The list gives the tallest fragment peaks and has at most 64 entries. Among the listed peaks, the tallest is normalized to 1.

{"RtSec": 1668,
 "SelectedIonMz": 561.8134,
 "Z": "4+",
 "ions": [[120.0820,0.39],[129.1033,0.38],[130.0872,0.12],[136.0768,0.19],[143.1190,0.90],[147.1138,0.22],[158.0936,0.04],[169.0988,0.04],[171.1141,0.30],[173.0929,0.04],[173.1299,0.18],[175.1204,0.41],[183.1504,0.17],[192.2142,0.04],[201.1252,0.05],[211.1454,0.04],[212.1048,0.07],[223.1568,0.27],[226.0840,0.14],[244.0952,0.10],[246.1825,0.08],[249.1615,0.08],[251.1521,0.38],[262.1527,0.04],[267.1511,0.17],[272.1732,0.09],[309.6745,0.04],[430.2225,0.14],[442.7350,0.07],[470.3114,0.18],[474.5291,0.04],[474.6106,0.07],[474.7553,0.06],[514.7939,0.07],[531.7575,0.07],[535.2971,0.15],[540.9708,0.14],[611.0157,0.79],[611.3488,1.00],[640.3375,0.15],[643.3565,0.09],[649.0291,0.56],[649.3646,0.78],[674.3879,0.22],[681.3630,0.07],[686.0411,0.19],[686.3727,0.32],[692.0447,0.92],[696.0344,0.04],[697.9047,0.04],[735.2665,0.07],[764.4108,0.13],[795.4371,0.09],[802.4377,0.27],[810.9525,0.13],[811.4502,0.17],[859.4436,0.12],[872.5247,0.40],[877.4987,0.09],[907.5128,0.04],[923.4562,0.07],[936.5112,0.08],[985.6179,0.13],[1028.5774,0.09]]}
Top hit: GLENPLPERPREKEEPVVR, probability 90%
PTMs: none; Molecular formula: C97H162N30O31; Source protein: Serine/threonine-protein kinase PLK1 (PLK1, P53350); Measured neutral mass: 2243.224 Da
Fragment annotation:
  143.1190 a2
  158.0936 y1-NH3
  171.1141 b2
  175.1204 y1
  470.3114 y4
  540.9708 y13 3+
  611.0157 y15 3+
  611.3488 y15 3+ iso1
  649.0291 y16 3+
  649.3646 y16 3+ iso1
  692.0447 y17 3+
  697.9047 y11 2+
  802.4377 y13-NH3 2+
  810.9525 y13 2+
  811.4502 y13 2+ iso1
  907.5128 y15-NH3 2+

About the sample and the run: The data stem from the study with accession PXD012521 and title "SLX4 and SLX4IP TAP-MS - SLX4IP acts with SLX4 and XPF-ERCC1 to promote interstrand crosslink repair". Organism of origin: Homo sapiens. Experimental condition: strain: HEK293T; material: cells; treatment: untreated; extract: tandem affinity purification (streptavidin and S-protein beads). The protease here was trypsin. The measurements used Q Exactive as the mass spectrometer and HCD for fragmentation.